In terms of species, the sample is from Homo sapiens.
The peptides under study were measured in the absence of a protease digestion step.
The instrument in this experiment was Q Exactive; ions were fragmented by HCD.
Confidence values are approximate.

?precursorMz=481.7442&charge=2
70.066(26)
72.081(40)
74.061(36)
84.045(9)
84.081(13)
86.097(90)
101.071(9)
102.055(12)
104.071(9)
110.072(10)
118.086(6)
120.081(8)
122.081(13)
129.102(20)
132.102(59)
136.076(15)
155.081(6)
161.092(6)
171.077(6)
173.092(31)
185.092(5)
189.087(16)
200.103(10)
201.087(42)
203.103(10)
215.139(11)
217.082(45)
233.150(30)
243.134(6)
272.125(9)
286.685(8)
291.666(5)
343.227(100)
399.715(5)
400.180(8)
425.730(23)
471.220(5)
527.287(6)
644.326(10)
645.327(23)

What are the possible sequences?
AEAQAGTTTL (prob. 0.99)

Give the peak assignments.
imm(T) 74.061 | imm(E-H2O) 84.045 | imm(L/I) 86.097 | imm(Q) 101.071 | imm(E) 102.055 | y1+ 132.102 | a2+ 173.092 | b2+ 201.087 | y2-H2O+ 215.139 | y2+ 233.150 | b3+ 272.125 | b4+ 400.180 | b5+ 471.220

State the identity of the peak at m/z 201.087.
m/z 201.087: b2+, the first 2 residues (AE), charge 1+.